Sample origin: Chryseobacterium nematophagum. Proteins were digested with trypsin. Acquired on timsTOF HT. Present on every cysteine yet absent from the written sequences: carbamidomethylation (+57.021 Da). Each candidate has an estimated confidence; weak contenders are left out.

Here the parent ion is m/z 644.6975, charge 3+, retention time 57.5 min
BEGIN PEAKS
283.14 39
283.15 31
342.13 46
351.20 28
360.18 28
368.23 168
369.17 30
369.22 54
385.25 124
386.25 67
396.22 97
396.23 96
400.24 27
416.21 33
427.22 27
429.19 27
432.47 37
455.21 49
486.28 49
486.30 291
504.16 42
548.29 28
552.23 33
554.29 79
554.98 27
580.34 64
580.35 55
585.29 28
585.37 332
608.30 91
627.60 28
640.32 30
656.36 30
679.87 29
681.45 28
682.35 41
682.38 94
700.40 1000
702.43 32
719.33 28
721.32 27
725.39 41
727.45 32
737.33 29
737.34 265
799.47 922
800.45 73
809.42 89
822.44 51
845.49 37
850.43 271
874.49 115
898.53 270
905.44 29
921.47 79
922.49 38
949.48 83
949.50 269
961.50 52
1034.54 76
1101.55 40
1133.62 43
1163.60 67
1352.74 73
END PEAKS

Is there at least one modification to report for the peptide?
No, none.

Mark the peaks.
283.14 int(PAN), 342.13 int(PDE), 368.23 y3-NH3, 385.25 y3, 396.22 int(IPAN), 400.24 y7^2, 455.21 int(LPDE), 486.30 y4, 580.35 b6, 585.37 y5, 608.30 int(PANLPD), 682.38 y6-H2O, 700.40 y6, 799.47 y7, 874.49 y16^2, 898.53 y8, 921.47 b9, 1034.54 b10, 1133.62 b11, 1352.74 y12

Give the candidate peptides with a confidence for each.
AIPANLPDEIVVDVTPLR, probability 99%

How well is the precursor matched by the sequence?
The m/z should be 644.6982 in theory, so the error is -1.1 ppm.